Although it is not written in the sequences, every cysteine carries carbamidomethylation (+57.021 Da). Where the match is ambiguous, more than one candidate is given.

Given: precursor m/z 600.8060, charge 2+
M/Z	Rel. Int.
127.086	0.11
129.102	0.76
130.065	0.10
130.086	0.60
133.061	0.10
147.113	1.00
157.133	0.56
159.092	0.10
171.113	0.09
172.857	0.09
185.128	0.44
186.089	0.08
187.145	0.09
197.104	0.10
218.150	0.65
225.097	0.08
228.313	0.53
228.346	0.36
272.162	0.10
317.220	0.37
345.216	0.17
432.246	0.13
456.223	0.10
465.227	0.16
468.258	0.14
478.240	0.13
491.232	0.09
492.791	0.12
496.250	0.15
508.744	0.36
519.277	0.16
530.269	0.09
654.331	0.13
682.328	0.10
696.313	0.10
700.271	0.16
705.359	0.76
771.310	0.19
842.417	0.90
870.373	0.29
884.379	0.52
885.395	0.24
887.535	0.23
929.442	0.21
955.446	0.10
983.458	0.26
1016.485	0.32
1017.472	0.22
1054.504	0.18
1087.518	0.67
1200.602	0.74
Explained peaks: 147.113 [y1] | 218.150 [y2] | 317.220 [y3] | 432.246 [y4] | 519.277 [y5] | 705.359 [y6] | 842.417 [y7] | 929.442 [y8] | 465.227 [y8 2+] | 1016.485 [y9] | 508.744 [y9 2+] | 1087.518 [y10] | 185.128 [b2] | 272.162 [b3] | 496.250 [b5] | 682.328 [b6] | 884.379 [b8] | 983.458 [b9] | 1054.504 [b10] | 129.102 [y1-H2O] | 130.086 [y1-NH3] | 456.223 [y8-H2O 2+] | 478.240 [b5-H2O] | 157.133 [a2] | 468.258 [a5] | 654.331 [a6] | 1200.602 [parent] | 171.113 [VA internal] | 197.104 [SH-CO internal] | 225.097 [SH internal] | 159.092 [imm(W)]
Suggested sequence: LASSHWSDVAK (high, 99%)
Modified residues: none
Intensity explained: 76%
Bond coverage: 10 of 10
Protein: Lipoprotein (NCTC10529_00882, A0AAX2J2H4)
Location: 42-52
Neutral mass: 1199.597 Da
Stretches of unproven order: none

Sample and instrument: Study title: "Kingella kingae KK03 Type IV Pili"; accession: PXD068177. Sample species: Kingella kingae PYKK081. Protease: trypsin. Data acquired on Orbitrap Exploris 480.